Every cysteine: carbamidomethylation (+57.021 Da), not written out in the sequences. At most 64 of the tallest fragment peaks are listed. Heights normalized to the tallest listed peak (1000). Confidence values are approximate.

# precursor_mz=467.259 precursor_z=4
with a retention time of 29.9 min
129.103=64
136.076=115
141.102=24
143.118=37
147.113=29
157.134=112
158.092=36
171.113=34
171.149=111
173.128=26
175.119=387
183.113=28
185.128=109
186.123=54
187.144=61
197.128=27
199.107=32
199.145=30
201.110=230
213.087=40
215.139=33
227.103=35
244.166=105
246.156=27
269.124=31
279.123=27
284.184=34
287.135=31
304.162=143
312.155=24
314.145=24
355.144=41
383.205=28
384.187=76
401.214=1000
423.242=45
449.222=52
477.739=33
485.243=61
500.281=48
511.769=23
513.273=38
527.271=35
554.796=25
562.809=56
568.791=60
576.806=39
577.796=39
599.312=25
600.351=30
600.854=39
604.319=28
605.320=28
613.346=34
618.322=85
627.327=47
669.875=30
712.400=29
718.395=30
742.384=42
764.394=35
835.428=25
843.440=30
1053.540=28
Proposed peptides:
1. LAYEHKPDVVTLVPER | about even
2. IAYEHKPDVVTLVPER | about even
Annotated peaks (first sequence):
175.119: y1
304.162: y2
401.214: y3
201.110: y3²⁺
500.281: y4
185.128: b2
742.384: b6
477.739: b8²⁺
1053.540: b9
527.271: b9²⁺
576.806: b10²⁺
627.327: b11²⁺
158.092: y1-NH3
287.135: y2-NH3
383.205: y3-H2O
384.187: y3-NH3
618.322: b11-H2O²⁺
157.134: a2
171.149: internal VV-CO
187.144: internal TL-CO
197.128: internal VP
199.107: internal PE-CO
199.145: internal VV
213.087: internal PD
215.139: internal TL
227.103: internal PE
312.155: internal PDV
136.076: immonium Y

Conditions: The sample derives from Myxococcus xanthus DK 1622. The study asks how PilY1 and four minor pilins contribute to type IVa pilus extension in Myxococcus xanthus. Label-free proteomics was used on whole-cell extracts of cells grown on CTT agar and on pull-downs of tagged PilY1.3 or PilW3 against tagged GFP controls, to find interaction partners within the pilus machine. Experimental condition: strain: DK1622 derivative. Digest: trypsin. Recorded on Q Exactive.